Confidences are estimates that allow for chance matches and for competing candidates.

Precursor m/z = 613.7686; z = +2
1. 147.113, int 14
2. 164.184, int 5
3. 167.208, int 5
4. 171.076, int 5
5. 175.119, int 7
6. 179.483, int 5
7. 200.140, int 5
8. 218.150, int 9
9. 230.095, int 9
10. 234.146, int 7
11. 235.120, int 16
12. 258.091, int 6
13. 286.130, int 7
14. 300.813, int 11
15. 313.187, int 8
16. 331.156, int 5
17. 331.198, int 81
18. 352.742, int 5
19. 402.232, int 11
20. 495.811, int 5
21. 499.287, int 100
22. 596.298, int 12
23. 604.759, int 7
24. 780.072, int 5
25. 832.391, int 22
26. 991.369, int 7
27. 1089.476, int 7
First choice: HPC(cam)PLC(cam)DEAK
Assignment confidence: 0.99
Monoisotopic mass: 1225.5220 Da; Precursor error: +0.5 ppm; Matched intensity: 19%; Cleavages seen: 5 of 9; Protein's organism: Rattus norvegicus; Measured neutral mass: 1225.523 Da; Order not fixed by the main ion series: P4-E8
Ion assignments: 832.391 -> y7 | 235.120 -> b2 | 147.113 -> y1 | 218.150 -> y2 | 1089.476 -> y9 | 200.140 -> y2-H2O

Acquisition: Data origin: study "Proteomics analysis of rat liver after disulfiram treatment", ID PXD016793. organism=Rattus norvegicus. Sample details: strain: Sprague-Dawley; material: liver; treatment: none (standard diet alone); dose: 0 mg/kg body weight; medium: standard diet; time: 12 weeks. Proteolysis was carried out with trypsin. Instrument and fragmentation method: Q Exactive, HCD.